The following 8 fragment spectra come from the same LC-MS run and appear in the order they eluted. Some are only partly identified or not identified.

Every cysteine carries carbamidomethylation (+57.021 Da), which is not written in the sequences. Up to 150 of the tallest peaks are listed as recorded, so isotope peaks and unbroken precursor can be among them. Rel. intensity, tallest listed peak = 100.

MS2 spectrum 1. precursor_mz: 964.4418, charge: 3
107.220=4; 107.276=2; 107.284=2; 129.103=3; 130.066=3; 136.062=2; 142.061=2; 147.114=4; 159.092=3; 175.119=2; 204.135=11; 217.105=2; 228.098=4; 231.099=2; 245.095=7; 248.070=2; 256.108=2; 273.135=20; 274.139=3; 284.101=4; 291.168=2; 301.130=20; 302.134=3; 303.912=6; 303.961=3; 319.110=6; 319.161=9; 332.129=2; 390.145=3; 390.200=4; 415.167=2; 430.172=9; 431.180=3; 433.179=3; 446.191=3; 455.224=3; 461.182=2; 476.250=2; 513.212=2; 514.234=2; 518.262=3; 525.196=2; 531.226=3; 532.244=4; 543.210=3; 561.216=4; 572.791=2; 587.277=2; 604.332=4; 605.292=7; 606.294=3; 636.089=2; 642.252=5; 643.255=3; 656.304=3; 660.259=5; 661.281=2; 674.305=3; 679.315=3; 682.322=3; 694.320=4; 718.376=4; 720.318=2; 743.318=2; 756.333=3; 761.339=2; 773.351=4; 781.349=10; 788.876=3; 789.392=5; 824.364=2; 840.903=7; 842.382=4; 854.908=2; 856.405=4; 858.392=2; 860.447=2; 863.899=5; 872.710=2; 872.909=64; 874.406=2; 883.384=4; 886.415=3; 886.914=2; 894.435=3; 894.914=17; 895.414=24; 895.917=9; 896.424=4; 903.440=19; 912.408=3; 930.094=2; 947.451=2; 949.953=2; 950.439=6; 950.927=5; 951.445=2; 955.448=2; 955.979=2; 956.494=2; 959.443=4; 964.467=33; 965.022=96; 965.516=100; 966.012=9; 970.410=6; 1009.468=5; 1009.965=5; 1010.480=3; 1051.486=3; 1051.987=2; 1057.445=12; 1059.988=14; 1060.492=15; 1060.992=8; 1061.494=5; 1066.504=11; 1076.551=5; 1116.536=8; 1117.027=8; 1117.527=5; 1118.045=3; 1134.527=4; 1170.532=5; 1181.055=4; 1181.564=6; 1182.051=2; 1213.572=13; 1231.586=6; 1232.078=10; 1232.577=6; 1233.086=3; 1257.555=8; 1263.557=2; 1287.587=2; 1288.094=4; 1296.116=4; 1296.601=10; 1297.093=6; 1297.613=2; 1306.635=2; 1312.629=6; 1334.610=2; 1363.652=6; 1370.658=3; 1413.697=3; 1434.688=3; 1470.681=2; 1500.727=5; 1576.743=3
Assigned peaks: y1-H2O (129.10); y1 (147.11); imm. W (159.09); y2 (204.14); a2 (273.14); a2 13C (274.14); b2-NH3 (284.10); b2 (301.13); b2 13C (302.13); y3 (319.16); y4 (390.20); b3 (430.17); b3 13C (431.18); int. PDGGK (455.22); b4-H2O (513.21); y6 (518.26); b4 (531.23); y7-H2O (587.28); y7 (605.29); y7 13C (606.29); b5-H2O (642.25); b5-H2O 13C (643.26); b5 (660.26); y8 (718.38); b6-NH3 (756.33); b6 (773.35); y17^2 (788.88); y10 (860.45); b7 (874.41); y19-NH3^2 (886.42); y19-NH3^2 13C (886.91); y19^2 (894.91); y19^2 13C (895.41); y19^2 13C2 (895.92); y19^2 13C3 (896.42); y20-H2O^2 (949.95); y20-NH3^2 (950.44); y21^2 (1009.47); y21^2 13C (1009.97); y22-NH3^2 (1051.49); y22-NH3^2 13C (1051.99); y22^2 (1059.99); y22^2 13C (1060.49); y22^2 13C2 (1060.99); y22^2 13C3 (1061.49); y23^2 (1116.54); y12 (1134.53); y24^2 (1181.06); y24^2 13C (1181.56); y25^2 (1231.59); y25^2 13C (1232.08); y25^2 13C2 (1232.58); y25^2 13C3 (1233.09); y13 (1263.56); y26-NH3^2 (1287.59); y26-NH3^2 13C (1288.09); y26^2 (1296.12); y14 (1334.61); y17 (1576.74)
Call: NWETEITTQPDGGKAENCAALSGAAN(deam)GK
Match confidence: 0.99
Alternatives: none close
Modified residues: deamidation on N26
Theoretical neutral mass: 2890.3039 Da
Bonds covered: 19 of 27
Taxon: Mus musculus

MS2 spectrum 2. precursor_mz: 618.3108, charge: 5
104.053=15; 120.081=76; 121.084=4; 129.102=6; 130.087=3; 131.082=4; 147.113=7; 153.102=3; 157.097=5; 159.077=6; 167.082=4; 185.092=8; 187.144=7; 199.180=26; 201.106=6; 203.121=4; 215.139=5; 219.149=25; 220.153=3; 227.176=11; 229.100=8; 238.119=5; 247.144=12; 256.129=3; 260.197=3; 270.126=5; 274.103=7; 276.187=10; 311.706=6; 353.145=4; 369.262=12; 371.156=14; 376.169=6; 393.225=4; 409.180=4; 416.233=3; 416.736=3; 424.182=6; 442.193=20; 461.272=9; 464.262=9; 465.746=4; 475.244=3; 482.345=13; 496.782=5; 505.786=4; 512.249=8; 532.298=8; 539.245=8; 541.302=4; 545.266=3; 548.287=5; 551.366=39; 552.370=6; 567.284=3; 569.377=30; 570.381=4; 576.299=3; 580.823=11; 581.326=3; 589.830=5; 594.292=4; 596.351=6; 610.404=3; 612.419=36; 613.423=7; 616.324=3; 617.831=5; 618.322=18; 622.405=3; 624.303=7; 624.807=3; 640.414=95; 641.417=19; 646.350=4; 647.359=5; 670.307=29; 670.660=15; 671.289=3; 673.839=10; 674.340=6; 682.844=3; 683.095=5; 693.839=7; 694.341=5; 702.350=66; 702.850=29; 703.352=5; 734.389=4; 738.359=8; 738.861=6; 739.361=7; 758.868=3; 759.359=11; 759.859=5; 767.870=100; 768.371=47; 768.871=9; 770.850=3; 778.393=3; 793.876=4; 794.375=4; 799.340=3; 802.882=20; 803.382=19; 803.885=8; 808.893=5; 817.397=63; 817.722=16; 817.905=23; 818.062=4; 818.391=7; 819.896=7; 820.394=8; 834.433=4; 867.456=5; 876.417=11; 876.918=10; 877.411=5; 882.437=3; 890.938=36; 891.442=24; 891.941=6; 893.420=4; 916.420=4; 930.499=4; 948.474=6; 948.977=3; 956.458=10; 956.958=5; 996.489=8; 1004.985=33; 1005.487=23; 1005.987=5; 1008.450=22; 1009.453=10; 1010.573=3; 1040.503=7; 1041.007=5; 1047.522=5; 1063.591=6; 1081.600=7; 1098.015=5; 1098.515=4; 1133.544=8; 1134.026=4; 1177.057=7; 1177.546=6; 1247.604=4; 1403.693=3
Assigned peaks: none made
Call: not identified

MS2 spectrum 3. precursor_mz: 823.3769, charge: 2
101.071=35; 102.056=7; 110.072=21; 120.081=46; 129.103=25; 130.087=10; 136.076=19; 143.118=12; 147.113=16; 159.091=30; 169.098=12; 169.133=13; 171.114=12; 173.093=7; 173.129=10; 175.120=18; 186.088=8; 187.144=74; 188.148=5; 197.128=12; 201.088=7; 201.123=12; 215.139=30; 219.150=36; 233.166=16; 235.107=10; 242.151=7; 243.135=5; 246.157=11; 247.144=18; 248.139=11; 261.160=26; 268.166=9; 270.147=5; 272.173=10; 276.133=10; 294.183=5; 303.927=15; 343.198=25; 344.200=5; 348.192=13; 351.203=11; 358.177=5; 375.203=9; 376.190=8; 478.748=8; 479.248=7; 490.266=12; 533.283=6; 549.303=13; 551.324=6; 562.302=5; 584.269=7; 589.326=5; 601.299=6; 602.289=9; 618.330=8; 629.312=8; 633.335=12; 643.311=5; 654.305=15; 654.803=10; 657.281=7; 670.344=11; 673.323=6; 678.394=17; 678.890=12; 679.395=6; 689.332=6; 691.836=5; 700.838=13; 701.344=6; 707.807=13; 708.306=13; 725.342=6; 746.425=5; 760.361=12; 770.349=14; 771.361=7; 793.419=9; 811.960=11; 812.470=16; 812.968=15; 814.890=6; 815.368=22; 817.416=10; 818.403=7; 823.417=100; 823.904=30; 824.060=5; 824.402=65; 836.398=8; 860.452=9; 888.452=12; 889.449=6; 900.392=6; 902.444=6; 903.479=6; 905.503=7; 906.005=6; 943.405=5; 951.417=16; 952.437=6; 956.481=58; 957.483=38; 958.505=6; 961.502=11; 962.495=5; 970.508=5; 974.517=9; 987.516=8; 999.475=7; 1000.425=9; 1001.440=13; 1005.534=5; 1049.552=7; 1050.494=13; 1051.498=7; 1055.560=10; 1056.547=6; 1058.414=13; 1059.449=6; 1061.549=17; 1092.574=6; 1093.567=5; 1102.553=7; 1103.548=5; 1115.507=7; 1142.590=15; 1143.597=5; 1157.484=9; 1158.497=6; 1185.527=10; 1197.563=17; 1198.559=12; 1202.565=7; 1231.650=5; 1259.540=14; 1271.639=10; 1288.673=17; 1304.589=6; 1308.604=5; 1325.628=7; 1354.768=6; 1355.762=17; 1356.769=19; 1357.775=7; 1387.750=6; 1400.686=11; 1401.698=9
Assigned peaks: imm. Q (101.07); imm. H (110.07); imm. F (120.08); y1 (175.12); b2 (186.09); y2 (272.17); y4 (533.28); y5 (670.34); y12^2 (673.32); y6 (817.42); y7 (888.45); y7 13C (889.45); y8 (987.52); y9 (1102.55); y9 13C (1103.55)
Call: GQDDGADVAFHFNPR
Match confidence: 0.90
Alternatives: none close
Modified residues: none
Theoretical neutral mass: 1644.7281 Da
Bonds covered: 10 of 14

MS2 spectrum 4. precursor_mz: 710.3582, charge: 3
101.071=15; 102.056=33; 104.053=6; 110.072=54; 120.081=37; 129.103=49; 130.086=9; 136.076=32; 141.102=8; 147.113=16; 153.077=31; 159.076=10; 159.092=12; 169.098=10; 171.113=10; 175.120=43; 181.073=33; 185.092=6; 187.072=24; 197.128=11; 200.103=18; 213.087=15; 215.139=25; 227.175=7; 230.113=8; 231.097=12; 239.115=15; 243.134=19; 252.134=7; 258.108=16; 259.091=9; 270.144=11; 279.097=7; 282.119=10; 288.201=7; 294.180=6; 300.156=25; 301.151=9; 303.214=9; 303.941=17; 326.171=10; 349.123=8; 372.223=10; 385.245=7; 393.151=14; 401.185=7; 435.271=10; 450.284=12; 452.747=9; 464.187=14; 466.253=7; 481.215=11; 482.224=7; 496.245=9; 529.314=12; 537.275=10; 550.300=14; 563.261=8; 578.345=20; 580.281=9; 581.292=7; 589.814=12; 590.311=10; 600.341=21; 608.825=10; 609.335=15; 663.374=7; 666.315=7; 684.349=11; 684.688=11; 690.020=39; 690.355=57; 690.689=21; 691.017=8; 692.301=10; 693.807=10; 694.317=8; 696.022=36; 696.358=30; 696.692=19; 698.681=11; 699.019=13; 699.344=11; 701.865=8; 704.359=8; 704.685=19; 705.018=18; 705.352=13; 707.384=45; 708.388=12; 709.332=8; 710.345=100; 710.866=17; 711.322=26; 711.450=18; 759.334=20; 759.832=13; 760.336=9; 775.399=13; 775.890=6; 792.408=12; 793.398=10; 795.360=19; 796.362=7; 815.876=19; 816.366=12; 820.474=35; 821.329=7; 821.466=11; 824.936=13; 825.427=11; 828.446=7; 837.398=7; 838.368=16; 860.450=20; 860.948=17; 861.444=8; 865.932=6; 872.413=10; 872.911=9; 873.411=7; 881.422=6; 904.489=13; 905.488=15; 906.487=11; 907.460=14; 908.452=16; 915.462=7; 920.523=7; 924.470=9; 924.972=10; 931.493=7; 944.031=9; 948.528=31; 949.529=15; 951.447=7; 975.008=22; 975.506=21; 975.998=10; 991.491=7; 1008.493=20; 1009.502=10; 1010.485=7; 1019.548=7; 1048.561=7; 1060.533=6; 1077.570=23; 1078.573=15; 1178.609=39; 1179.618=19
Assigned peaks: imm. Q (101.07); imm. E (102.06); imm. H (110.07); imm. F (120.08); a1 (153.08); int. AV (171.11); y1 (175.12); b1 (181.07); int. LT-H2O (197.13); int. QA (200.10); int. TE-H2O (213.09); int. LT (215.14); int. TQ (230.11); int. TE (231.10); int. EL (243.13); int. EQ (258.11); int. EE (259.09); b2 (282.12); int. AVE (300.16); int. TQA (301.15); y2 (303.21); b3-NH3 (393.15); y3 (450.28); b4-NH3 (464.19); y7-NH3^2 (466.25); b4 (481.22); b5-NH3 (563.26); y4 (578.35); b5 (580.28); y9-NH3^2 (581.29); y9^2 (589.81); y9^2 13C (590.31); y5-NH3 (690.36); b6-NH3 (692.30); y11-H2O^2 (701.87); prec-H2O^3 (704.36); prec-NH3^3 (704.69); prec-NH3^3 13C (705.02); prec-NH3^3 13C2 (705.35); y5 (707.38); y5 13C (708.39); y12^2 (775.40); y6 (820.47); b7-NH3 (821.33); y13^2 (824.94); b7 (838.37); y14^2 (860.45); y14^2 13C (860.95); y14^2 13C2 (861.44); y15-H2O^2 (915.46); y15^2 (924.47); y15^2 13C (924.97); y7-NH3 (931.49); y7 (948.53); y7 13C (949.53); b8 (951.45); y16^2 (975.01); y16^2 13C (975.51); y8-NH3 (1060.53); y8 (1077.57); y8 13C (1078.57); y9 (1178.61); y9 13C (1179.62)
Call: (carb)-HTQAVEELTEQLEQFKR
Match confidence: 0.90
Alternatives: none close
Modified residues: carbamylation on the N-terminus
Theoretical neutral mass: 2128.0549 Da
Bonds covered: 15 of 16
Taxon: Mus musculus

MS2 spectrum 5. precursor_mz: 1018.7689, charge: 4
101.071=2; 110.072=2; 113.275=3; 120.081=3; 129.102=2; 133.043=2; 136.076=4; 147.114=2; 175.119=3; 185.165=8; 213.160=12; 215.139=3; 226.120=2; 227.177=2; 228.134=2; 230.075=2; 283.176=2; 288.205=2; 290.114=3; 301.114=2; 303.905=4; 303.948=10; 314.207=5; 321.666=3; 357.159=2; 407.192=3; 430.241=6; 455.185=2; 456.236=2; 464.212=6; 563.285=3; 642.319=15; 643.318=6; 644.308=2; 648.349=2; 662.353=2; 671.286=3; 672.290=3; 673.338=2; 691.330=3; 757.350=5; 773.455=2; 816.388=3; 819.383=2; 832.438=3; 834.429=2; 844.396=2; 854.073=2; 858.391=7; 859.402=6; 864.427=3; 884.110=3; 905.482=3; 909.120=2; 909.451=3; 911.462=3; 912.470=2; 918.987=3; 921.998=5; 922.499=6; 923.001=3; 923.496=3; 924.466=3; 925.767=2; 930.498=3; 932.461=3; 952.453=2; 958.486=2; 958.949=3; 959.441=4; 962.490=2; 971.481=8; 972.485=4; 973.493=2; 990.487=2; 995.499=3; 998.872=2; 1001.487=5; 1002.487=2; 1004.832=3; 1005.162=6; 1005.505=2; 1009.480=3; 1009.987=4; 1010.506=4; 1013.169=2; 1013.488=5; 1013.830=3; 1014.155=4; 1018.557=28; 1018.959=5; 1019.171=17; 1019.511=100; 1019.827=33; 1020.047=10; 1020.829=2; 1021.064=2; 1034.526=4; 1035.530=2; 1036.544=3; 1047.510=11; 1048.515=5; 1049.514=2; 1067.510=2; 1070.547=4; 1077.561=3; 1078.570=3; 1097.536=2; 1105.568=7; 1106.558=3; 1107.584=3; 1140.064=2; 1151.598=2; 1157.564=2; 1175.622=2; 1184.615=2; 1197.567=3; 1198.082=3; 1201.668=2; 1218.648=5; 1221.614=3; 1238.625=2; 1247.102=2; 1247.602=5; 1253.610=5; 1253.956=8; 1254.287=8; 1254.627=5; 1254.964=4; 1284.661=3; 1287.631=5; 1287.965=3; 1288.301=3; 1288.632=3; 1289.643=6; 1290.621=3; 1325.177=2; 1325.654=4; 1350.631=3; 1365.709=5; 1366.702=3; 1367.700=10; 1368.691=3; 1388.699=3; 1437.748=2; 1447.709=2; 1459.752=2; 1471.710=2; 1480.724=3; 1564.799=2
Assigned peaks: imm. Q (101.07); imm. Y (136.08); y1 (175.12); a2 (185.17); b2 (213.16); int. PGK (283.18); b3 (314.21); y6^2 (321.67); y4 (430.24); y6 (642.32); y6 13C (643.32); y7 (757.35); y8 (858.39); y8 13C (859.40); y17^2 (922.00); y17^2 13C (922.50); y17^2 13C2 (923.00); y17^2 13C3 (923.50); y9 (971.48); y9 13C (972.49); y9 13C2 (973.49); b18^2 (1001.49); b28^3 (1034.53); y10 (1070.55); b34^3 (1238.63); b23-H2O^2 (1247.60); y34^3 (1253.61); y12 (1284.66)
Call: VLTPTQVMNRPSSISW(diox)DGLDPGKLYTLVLTDPDAPSR
Match confidence: 0.35
Alternatives: VLTPTQVM(diox)NRPSSISWDGLDPGKLYTLVLTDPDAPSR, 0.05
The peaks do not settle the modification site.

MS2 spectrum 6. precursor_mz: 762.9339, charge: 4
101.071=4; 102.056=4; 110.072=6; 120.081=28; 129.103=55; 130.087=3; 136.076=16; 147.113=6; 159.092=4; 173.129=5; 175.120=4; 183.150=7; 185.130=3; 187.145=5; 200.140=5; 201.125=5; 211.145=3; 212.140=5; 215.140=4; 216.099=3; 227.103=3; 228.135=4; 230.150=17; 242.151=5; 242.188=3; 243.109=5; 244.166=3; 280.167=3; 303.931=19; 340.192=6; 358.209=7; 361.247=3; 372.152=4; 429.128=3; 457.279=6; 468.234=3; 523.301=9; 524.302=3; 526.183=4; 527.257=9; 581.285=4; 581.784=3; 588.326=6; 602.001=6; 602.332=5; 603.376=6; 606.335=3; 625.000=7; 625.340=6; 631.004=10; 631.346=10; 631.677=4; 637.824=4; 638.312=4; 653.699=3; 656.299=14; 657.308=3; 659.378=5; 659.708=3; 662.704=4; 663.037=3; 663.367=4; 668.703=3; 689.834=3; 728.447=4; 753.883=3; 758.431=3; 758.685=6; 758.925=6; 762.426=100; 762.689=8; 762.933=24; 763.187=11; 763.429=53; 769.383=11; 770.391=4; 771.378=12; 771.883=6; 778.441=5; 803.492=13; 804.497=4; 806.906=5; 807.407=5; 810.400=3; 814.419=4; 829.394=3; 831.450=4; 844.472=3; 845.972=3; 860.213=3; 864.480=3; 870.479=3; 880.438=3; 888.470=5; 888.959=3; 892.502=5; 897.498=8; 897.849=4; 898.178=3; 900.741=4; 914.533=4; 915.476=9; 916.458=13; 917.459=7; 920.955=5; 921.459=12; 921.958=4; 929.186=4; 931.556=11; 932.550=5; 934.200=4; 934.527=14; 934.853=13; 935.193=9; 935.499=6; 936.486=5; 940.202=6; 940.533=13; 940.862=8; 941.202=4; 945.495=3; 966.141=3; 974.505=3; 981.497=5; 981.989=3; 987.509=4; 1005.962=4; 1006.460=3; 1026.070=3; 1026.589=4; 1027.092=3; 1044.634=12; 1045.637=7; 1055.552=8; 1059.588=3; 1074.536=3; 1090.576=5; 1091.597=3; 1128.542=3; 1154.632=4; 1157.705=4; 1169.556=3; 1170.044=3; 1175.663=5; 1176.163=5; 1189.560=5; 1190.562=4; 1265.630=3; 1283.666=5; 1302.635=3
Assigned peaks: imm. Q (101.07); imm. E (102.06); imm. H (110.07); y1-H2O (129.10); y1-NH3 (130.09); y1 (147.11); b2-H2O (212.14); b2 (230.15); y2-H2O (242.19); b3-H2O (340.19); b3 (358.21); y3 (361.25); b4 (457.28); b16^3 (602.00); b16^3 13C (602.33); y5 (603.38); b17^3 (631.00); b18^3 (668.70); prec-NH3^4 (758.43); prec-NH3^4 13C (758.69); prec^4 (762.69); y7 (803.49); y7 13C (804.50); y23^3 (864.48); y24^3 (897.50); y8-NH3 (914.53); y8 (931.56); y25^3 (940.20); y25^3 13C (940.53); y25^3 13C2 (940.86); y25^3 13C3 (941.20); y18^2 (1026.07); y9 (1044.63); y9 13C (1045.64); y10 (1157.71); y21^2 (1175.66); y21^2 13C (1176.16)
Call: TKQVIQGLEALKNEHNSILQSLLETLK isolated at M+1
Match confidence: 0.40
Alternatives: TKQVIQGLEALKN(deam)EHNSILQSLLETLK, 0.25; TKQVIQGLEALKNEHN(deam)SILQSLLETLK, 0.20
The 1 Da shift has two readings: isotope or deamidation.
Taxon: Mus musculus

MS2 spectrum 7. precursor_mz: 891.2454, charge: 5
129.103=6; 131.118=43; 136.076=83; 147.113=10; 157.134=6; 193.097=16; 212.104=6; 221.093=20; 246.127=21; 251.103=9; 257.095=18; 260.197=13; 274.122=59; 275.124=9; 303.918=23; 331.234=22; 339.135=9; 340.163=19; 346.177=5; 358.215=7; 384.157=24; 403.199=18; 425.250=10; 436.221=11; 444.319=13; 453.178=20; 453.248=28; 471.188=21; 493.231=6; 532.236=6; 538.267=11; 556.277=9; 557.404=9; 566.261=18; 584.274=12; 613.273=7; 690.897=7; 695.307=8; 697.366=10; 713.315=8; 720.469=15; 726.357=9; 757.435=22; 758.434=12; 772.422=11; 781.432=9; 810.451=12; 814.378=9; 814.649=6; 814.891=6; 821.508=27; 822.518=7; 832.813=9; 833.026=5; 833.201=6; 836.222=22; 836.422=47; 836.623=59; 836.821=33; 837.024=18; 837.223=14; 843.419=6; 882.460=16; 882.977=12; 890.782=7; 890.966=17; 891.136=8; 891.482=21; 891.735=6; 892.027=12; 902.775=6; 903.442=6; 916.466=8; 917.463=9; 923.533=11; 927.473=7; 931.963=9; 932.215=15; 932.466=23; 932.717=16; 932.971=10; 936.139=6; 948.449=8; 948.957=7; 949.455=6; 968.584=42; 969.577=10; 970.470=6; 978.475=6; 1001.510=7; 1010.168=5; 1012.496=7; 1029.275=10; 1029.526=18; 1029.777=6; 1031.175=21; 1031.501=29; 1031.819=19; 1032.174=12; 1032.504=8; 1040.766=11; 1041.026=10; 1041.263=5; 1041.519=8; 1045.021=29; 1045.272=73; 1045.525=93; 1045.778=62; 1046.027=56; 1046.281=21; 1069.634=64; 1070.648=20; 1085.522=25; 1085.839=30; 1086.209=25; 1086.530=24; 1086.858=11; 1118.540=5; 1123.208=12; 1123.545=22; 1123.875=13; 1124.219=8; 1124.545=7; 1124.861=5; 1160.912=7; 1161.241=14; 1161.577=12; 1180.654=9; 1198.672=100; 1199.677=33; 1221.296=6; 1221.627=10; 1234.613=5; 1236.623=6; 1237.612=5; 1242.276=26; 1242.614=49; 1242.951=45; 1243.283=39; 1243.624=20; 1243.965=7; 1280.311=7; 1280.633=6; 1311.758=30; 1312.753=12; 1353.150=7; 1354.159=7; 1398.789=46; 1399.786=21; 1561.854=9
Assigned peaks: y1-H2O (129.10); imm. Y (136.08); y1 (147.11); a2 (246.13); b2 (274.12); b2 13C (275.12); b6 (613.27); b7 (726.36); y6 (757.44); y6 13C (758.43); y36^5 (836.22); y36^5 13C (836.42); y36^5 13C2 (836.62); y36^5 13C3 (836.82); y7 (917.46); y15^2 (948.45); y15^2 13C (948.96); y15^2 13C2 (949.46); b9 (970.47); y24^3 (978.48); y26^3 (1031.18); y26^3 13C (1031.50); b19-H2O^2 (1041.03); b19-H2O^2 13C (1041.52); y27^3 (1085.52); y28^3 (1123.21); y28^3 13C (1123.55); y28^3 13C2 (1123.88); y28^3 13C3 (1124.22); y29^3 (1160.91); y29^3 13C (1161.24); y29^3 13C2 (1161.58); y31^3 (1242.28); y31^3 13C (1242.61); y31^3 13C2 (1242.95); y31^3 13C3 (1243.28); y22^2 (1353.15)
Call: LCPGGQLPFLLYGTEVHTDTNKIEEFLEAM(ox)LCPPRYPK isolated at M+2
Match confidence: 0.85
Alternatives: none close
Modified residues: oxidation on M30
Theoretical neutral mass: 4449.1847 Da
Bonds covered: 13 of 37
Taxon: Mus musculus

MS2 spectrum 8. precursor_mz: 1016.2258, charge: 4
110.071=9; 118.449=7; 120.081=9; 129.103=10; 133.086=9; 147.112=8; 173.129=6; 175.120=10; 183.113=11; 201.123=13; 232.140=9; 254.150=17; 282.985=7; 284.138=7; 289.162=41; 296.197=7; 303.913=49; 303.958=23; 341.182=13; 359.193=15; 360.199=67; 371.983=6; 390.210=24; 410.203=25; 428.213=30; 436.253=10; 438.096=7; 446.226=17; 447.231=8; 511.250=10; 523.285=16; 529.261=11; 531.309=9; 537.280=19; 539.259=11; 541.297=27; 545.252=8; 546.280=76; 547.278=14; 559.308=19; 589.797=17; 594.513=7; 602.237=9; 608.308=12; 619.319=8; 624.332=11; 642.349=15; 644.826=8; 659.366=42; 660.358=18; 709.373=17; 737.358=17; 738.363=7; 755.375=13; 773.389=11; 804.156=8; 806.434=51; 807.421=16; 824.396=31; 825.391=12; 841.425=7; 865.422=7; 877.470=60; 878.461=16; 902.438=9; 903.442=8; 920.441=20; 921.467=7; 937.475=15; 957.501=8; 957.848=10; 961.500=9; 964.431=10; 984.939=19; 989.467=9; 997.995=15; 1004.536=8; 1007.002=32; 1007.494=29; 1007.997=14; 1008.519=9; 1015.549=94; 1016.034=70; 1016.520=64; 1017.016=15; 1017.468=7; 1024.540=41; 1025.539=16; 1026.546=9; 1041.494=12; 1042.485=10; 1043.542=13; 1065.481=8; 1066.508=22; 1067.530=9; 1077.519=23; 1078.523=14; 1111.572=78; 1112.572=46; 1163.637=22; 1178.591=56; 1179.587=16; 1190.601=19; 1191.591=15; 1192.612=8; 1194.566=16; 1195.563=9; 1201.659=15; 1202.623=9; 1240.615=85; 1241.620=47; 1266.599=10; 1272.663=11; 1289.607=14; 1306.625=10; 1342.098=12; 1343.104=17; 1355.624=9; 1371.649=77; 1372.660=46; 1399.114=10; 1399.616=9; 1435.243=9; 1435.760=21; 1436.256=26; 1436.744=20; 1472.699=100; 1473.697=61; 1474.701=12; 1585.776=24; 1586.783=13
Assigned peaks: imm. H (110.07); imm. F (120.08); y1 (175.12); y3 (390.21); y4 (537.28); y5 (608.31); y6 (737.36); y6 13C (738.36); y7 (824.40); y8-NH3 (920.44); y8 (937.48); b17^2 (984.94); b18^2 (1041.49); y9 (1066.51); y10 (1194.57); y10 13C (1195.56); b23^2 (1342.10)
Call: AVHDNMDLNKIDDLMQDITEQQDIAQEISEAFSQR isolated at M+1
Match confidence: 0.75
Alternatives: AVHDNMDLNKIDDLMQDITEQQDIAQ(deam)EISEAFSQR, 0.05
The 1 Da shift has two readings: isotope or deamidation.
Taxon: Mus musculus

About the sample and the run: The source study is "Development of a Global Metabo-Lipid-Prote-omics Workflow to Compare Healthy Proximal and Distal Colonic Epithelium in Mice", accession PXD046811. organism=Mus musculus. Sample details: genotype: wild type; health: healthy. Enzymatic digestion was performed using trypsin. Tandem mass spectra were obtained on Q Exactive HF-X by means of HCD fragmentation.